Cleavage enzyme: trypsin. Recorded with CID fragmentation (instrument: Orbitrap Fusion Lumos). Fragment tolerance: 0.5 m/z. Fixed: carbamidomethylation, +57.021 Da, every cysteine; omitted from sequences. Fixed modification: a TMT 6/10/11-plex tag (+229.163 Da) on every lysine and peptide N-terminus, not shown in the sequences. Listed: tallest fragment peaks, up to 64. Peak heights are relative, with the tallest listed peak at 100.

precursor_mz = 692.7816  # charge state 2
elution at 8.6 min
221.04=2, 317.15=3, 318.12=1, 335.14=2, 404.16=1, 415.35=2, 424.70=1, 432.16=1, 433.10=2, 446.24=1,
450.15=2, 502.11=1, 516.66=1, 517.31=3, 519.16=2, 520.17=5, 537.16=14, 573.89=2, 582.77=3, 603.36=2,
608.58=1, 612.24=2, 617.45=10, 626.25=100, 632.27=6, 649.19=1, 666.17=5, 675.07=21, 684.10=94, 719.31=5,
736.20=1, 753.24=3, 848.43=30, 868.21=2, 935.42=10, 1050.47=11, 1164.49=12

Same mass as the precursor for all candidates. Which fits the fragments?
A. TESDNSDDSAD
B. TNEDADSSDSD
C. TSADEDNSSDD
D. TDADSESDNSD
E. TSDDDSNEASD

D
Matches (b and y ions) = 0 for A, 3 for B, 2 for C, 15 for D and 2 for E.

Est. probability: 99%
Peak annotations: y2 = 221.04 | y3-H2O = 317.15 | y3 = 335.14 | b2 = 446.24 | y4 = 450.15 | b3 = 517.31 | y5-H2O = 519.16 | y5-NH3 = 520.17 | y5 = 537.16 | b4 = 632.27 | y6 = 666.17 | precursor-H2O^2 = 684.10 | b5 = 719.31 | y7 = 753.24 | b6 = 848.43 | b7 = 935.42 | b8 = 1050.47 | b9 = 1164.49